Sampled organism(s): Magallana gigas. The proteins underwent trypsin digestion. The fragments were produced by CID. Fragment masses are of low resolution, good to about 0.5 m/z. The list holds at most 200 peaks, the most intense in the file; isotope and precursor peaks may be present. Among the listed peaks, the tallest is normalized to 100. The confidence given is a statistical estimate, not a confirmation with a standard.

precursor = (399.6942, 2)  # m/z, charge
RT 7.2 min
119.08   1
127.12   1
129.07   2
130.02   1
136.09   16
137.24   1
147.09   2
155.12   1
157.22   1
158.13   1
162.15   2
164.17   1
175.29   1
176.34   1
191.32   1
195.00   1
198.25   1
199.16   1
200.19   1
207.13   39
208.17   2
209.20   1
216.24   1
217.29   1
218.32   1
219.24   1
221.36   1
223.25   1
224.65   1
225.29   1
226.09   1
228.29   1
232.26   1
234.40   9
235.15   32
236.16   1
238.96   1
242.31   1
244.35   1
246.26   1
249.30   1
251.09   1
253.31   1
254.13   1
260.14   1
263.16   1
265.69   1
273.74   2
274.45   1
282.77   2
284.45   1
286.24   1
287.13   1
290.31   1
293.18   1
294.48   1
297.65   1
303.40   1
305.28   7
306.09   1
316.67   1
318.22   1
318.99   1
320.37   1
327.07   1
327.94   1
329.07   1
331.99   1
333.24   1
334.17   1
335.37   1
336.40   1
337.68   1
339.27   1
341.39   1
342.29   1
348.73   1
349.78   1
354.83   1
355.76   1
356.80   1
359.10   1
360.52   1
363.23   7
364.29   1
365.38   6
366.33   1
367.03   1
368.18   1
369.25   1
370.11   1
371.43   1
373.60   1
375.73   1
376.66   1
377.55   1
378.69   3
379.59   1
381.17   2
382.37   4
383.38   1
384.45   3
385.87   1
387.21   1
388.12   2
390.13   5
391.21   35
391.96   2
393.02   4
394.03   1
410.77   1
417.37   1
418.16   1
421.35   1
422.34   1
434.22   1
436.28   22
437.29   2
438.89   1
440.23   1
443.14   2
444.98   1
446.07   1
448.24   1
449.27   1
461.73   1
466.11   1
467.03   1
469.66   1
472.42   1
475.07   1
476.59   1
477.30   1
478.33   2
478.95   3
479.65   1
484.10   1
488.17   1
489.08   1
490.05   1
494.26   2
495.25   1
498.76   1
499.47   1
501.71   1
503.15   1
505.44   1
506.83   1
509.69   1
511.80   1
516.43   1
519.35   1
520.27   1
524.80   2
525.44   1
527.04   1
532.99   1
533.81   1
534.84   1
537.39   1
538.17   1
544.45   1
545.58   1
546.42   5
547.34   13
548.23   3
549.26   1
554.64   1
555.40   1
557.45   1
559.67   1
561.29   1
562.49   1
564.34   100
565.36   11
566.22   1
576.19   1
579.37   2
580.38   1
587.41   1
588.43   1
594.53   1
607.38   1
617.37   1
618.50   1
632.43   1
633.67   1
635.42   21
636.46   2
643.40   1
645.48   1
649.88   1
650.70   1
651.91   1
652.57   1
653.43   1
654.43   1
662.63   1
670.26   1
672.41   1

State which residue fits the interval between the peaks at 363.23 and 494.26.
The separation is 131.03, consistent with methionine (M) at residue mass 131.04.

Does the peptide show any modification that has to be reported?
Negative.

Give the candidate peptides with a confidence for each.
YAQMASK
Estimated probability: 0.99

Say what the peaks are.
147.09,y1
207.13,a2
235.15,b2
273.74,y5-18(2+)
305.28,y3
363.23,b3
364.29,b3 M+1
436.28,y4
437.29,y4 M+1
494.26,b4
495.25,b4 M+1
546.42,y5-18
547.34,y5-17 or b5-18
564.34,y5
635.42,y6
636.46,y6 M+1

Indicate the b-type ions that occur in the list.
b2, b3 and b4.

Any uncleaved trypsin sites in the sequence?
There are none.